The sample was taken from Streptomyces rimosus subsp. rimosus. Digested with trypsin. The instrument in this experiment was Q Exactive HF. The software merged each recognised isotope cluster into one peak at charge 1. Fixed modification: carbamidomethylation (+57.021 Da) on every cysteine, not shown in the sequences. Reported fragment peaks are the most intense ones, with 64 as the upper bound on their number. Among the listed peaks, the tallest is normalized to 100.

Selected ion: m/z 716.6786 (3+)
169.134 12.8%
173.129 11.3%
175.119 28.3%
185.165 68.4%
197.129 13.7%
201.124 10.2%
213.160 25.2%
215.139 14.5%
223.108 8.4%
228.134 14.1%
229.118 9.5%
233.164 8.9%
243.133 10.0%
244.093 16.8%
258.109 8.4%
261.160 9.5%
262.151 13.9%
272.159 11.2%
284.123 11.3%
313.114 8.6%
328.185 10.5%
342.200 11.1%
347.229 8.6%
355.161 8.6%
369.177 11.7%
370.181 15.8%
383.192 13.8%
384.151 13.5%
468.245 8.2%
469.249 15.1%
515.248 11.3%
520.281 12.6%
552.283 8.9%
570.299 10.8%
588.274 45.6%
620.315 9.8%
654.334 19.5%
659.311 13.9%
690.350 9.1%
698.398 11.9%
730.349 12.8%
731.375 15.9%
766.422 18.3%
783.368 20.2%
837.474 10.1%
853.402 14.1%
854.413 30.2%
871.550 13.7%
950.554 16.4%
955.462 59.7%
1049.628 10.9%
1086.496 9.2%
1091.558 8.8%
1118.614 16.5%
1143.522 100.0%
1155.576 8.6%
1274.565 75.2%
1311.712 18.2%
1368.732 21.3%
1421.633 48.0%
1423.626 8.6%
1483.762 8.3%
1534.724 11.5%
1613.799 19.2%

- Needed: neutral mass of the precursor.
  2147.014 Da, i.e. (m/z − 1.00728) × 3.

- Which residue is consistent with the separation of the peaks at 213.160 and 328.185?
  A gap of 115.025 fits aspartate (D), residue mass 115.027.

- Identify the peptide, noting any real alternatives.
  LVDQSALFMGMTAENLHDR [confident, 99%]

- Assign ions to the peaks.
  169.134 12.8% ?
173.129 11.3% ?
175.119 28.3% y1
185.165 68.4% a2
197.129 13.7% ?
201.124 10.2% ?
213.160 25.2% b2
215.139 14.5% ?
223.108 8.4% ?
228.134 14.1% NL internal
229.118 9.5% ?
233.164 8.9% LF-CO internal
243.133 10.0% ?
244.093 16.8% DQ internal
258.109 8.4% ?
261.160 9.5% LF internal
262.151 13.9% ?
272.159 11.2% SAL internal
284.123 11.3% ?
313.114 8.6% ?
328.185 10.5% b3
342.200 11.1% ?
347.229 8.6% ?
355.161 8.6% ?
369.177 11.7% ?
370.181 15.8% ?
383.192 13.8% ?
384.151 13.5% ?
468.245 8.2% ?
469.249 15.1% ?
515.248 11.3% ?
520.281 12.6% ?
552.283 8.9% ?
570.299 10.8% ?
588.274 45.6% ?
620.315 9.8% ?
654.334 19.5% y5
659.311 13.9% ?
690.350 9.1% ?
698.398 11.9% ?
730.349 12.8% ?
731.375 15.9% ?
766.422 18.3% ?
783.368 20.2% ?
837.474 10.1% ?
853.402 14.1% ?
854.413 30.2% y7
871.550 13.7% ?
950.554 16.4% ?
955.462 59.7% y8
1049.628 10.9% ?
1086.496 9.2% y9
1091.558 8.8% ?
1118.614 16.5% ?
1143.522 100.0% y10
1155.576 8.6% ?
1274.565 75.2% y11
1311.712 18.2% ?
1368.732 21.3% ?
1421.633 48.0% y12
1423.626 8.6% ?
1483.762 8.3% ?
1534.724 11.5% y13
1613.799 19.2% ?